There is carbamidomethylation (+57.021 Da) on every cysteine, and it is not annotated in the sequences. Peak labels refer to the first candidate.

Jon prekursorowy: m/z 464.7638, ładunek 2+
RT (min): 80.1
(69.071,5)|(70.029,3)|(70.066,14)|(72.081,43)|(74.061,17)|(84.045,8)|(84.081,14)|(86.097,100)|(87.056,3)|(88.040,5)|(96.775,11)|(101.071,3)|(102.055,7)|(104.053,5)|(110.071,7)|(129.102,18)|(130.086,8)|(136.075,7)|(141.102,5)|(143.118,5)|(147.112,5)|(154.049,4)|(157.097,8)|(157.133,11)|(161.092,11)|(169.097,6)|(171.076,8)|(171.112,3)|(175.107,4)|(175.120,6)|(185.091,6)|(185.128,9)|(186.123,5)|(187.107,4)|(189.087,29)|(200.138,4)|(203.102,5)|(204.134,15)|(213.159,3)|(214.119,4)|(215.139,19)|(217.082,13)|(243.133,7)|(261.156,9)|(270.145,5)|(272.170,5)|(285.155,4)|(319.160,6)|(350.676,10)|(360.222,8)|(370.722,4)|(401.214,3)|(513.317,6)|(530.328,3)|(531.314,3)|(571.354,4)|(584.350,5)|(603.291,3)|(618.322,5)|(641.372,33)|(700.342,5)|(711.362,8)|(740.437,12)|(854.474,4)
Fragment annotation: 70.066 imm(P); 72.081 imm(V); 74.061 a1+; 84.045 imm(Q-NH3); 86.097 imm(L/I); 101.071 imm(Q); 129.102 internal-VG-CO; 157.097 internal-VG; 161.092 a2+; 169.097 internal-SV-H2O; 171.076 b2-H2O+; 175.120 y1+; 187.107 internal-SV; 189.087 b2+; 270.145 b3-H2O+; 272.170 y2+; 370.722 y7++; 513.317 y4+; 584.350 y5+; 641.372 y6+; 740.437 y7+
Sequence: TSVGAQIPR (99%)
Modifications: none
Formula: C39H69N13O13
Monoisotopic mass: 927.5138 Da
Precursor neutral mass: 927.513 Da

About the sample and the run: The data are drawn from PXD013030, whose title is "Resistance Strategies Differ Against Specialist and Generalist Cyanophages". Sample details: organism: Synechococcus; treatment: cyanophage infection. Protein digestion was performed with trypsin. The instrument was Q Exactive, and the fragmentation method was HCD.